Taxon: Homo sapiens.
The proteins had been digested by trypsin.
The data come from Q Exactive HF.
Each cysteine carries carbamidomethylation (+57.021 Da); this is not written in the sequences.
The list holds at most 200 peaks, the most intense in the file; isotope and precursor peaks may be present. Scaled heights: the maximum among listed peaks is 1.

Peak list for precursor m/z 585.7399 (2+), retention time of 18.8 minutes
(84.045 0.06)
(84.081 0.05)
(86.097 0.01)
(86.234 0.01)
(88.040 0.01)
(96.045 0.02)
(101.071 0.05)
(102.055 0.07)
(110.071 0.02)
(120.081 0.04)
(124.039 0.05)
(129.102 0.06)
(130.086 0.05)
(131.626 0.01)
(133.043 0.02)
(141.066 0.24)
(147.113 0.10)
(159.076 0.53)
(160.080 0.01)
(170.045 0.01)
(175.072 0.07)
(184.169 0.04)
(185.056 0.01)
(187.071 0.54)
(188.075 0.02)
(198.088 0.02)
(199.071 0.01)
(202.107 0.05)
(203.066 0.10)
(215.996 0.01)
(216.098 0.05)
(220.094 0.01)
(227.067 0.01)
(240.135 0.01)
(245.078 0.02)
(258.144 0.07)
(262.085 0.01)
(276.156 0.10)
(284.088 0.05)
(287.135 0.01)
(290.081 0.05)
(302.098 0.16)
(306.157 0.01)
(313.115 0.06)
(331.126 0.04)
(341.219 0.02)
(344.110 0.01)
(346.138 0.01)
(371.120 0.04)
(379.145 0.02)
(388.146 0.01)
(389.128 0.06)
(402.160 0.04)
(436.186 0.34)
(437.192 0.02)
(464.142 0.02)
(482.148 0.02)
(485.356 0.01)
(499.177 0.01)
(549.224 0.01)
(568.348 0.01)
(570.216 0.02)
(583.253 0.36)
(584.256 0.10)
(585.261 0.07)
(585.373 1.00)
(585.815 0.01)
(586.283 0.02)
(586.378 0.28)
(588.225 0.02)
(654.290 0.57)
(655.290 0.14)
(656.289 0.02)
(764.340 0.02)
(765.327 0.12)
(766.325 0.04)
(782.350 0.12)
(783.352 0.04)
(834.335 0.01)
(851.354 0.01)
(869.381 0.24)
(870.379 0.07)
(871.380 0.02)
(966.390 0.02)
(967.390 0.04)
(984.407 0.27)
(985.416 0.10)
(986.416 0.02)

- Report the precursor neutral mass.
  1169.465 Da, calculated as (m/z − 1.00728) × 2.

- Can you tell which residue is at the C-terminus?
  The residue is lysine (K).

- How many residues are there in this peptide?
  Residue count: 10.

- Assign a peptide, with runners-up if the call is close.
  1) GEDSQAFCEK (99%)

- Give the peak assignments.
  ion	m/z
y5	654.290
b2	187.071
a2	159.076
y4	583.253
y3	436.186
y8	984.407
y7	869.381
b3	302.098
y5 isotope	655.290
y6	782.350
y6-NH3	765.327
y8 isotope	985.416
y1	147.113
int. DS	203.066
y2	276.156
y4 isotope	584.256
y7 isotope	870.379
y4 2nd isotope	585.261
y2-H2O	258.144
int. DS-CO	175.072
imm(E)	102.055
b4	389.128
int. DSQ-H2O	313.115
y1-H2O	129.102
imm(E-H2O)	84.045
int. SQ	216.098
imm(Q)	101.071
y1-NH3	130.086
int. CE	290.081
imm(K-NH3)	84.081
b3-H2O	284.088
y8-NH3	967.390
int. DSQ	331.126
y6 isotope	783.352
int. DSQA	402.160
y6-NH3 isotope	766.325
b4-H2O	371.120
imm(F)	120.081
b2 isotope	188.075
imm(C(cam))	133.043
int. AFC	379.145
b6	588.225
y6-H2O	764.340
y3 isotope	437.192
y5 2nd isotope	656.289
y8-H2O	966.390
int. ED	245.078
int. SQ-H2O	198.088
b6-H2O	570.216
y7 2nd isotope	871.380
y8 2nd isotope	986.416
b5-H2O	499.177
int. CE-CO	262.085
int. ED-H2O	227.067
int. SQA	287.135
imm(D)	88.040
int. DS-H2O	185.056
a2 isotope	160.080

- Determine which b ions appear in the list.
  b2, b3, b4 and b6.